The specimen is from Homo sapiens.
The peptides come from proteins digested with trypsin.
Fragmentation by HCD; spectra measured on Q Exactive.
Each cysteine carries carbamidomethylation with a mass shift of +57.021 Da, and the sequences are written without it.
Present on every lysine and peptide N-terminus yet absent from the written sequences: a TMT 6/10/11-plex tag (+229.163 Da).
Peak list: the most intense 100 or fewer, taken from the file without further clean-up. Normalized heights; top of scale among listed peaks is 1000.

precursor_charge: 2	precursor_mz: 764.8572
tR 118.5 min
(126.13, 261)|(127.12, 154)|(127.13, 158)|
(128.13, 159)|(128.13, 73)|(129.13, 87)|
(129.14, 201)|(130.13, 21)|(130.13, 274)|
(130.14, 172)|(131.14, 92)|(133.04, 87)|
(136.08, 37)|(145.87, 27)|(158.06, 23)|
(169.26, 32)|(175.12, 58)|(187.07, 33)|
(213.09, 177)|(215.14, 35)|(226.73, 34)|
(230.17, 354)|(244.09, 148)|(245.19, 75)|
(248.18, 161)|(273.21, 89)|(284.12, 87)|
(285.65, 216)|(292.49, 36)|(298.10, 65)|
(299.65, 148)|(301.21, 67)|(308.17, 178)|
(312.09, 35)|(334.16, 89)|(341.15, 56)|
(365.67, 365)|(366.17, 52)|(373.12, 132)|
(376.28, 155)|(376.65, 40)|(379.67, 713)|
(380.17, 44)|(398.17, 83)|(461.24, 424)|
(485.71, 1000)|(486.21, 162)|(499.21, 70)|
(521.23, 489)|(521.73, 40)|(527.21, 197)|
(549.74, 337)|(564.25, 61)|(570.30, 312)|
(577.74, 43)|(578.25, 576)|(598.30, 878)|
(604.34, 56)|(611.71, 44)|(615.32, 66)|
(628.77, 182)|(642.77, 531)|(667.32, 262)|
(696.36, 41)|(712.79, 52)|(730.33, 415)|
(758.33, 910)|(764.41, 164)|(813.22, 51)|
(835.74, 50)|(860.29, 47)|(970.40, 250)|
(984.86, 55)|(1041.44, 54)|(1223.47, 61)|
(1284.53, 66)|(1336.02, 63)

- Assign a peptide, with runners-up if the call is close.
  ACHCPDAGGELI (prob. 99%)

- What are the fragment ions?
  126.13 -> reporter, 127.12 -> reporter, 127.13 -> reporter, 128.13 -> reporter, 128.13 -> reporter, 129.13 -> reporter, 129.14 -> reporter, 130.13 -> reporter, 130.13 -> reporter, 130.14 -> reporter, 131.14 -> reporter, 133.04 -> Imm-C(cam), 187.07 -> int. DA, 213.09 -> int. PD, 230.17 -> tag ion, 244.09 -> int. DAG, 245.19 -> y2, 273.21 -> a1, 284.12 -> int. PDA, 298.10 -> int. CH, 301.21 -> b1, 341.15 -> int. PDAG, 373.12 -> int. CPD, 398.17 -> int. PDAGG, 461.24 -> b2, 485.71 -> b6(2+), 486.21 -> b6(2+) M+1, 521.23 -> b7(2+), 521.73 -> b7(2+) M+1, 527.21 -> int. PDAGGE, 549.74 -> b8(2+), 570.30 -> a3, 578.25 -> b9(2+), 598.30 -> b3, 642.77 -> b10(2+), 730.33 -> a4, 758.33 -> b4, 970.40 -> b6, 1041.44 -> b7, 1284.53 -> b10